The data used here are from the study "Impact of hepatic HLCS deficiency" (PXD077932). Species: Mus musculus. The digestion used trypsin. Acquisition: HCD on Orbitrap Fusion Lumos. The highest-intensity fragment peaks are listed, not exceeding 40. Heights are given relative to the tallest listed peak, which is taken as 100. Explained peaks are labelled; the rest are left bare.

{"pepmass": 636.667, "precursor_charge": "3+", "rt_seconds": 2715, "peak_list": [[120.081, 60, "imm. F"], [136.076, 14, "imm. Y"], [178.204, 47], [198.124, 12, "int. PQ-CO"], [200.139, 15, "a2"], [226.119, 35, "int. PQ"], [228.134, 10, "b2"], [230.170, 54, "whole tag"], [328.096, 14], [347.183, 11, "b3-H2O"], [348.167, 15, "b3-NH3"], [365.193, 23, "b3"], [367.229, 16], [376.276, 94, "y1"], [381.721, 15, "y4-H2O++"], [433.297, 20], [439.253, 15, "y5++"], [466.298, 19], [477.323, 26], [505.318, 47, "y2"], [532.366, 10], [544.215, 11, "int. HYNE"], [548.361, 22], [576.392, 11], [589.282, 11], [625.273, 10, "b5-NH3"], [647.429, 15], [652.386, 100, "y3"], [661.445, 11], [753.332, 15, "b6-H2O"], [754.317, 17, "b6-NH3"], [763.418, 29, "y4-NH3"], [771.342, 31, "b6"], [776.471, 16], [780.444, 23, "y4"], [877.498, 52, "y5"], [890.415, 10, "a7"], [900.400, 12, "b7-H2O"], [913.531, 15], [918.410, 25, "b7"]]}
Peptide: QVHYNEFIPQFEK(tmt)
Match confidence: 0.99
Calculated mass: 1906.9780 Da; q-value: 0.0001; From protein: Tubulin--tyrosine ligase-like protein 12 (Ttll12, Q3UDE2); Organism: Mus musculus; Measured neutral mass: 1906.979 Da